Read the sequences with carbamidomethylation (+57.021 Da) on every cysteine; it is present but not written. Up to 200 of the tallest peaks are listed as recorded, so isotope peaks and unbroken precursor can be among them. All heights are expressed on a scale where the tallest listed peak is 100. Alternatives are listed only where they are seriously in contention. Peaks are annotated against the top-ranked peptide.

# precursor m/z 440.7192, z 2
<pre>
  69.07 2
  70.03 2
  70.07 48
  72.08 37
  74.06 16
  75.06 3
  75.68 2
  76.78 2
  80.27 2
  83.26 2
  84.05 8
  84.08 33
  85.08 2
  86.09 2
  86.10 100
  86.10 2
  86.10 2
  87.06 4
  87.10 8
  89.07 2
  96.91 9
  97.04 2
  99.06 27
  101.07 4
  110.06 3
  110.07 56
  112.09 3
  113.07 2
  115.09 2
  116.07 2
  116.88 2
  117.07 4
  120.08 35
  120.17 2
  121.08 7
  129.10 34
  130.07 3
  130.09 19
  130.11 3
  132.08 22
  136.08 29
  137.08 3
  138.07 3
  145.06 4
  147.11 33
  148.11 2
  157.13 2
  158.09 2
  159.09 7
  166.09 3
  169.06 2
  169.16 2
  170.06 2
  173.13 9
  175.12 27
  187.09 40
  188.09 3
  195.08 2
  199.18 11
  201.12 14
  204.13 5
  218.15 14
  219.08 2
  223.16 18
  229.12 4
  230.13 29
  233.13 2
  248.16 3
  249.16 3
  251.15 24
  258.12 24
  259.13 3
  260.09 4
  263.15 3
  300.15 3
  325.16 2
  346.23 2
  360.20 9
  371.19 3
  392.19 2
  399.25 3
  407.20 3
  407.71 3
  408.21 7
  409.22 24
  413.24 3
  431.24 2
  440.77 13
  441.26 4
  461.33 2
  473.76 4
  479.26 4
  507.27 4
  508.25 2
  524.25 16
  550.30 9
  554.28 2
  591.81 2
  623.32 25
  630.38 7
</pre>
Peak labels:
175.12 y1 +R
409.22 y3 +YA
524.25 y4 +D
623.32 y5 +V
258.12 b2 +AW
158.09 y1-NH3
392.19 y3-NH3
230.13 a2
72.08 imm(V)
112.09 imm(R-NH3)
136.08 imm(Y)
159.09 imm(W)
137.08 imm(Y) 13C
259.13 b2 13C
Interpretation: AWVDYAR - 80%

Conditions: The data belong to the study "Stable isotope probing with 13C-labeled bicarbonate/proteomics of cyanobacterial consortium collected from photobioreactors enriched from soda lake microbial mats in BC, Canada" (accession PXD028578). Conditions of this sample: organism: cyanobacterial consortium (Candidatus Phormidium alkaliphilum with heterotrophic bacteria); material: cell pellet; treatment: 13C-bicarbonate (2% 13C); setting: stirred photobioreactor, 16:8 h light:dark. Digestion was done with trypsin. The peptide ions were fragmented by HCD; the mass spectrometer was Q Exactive.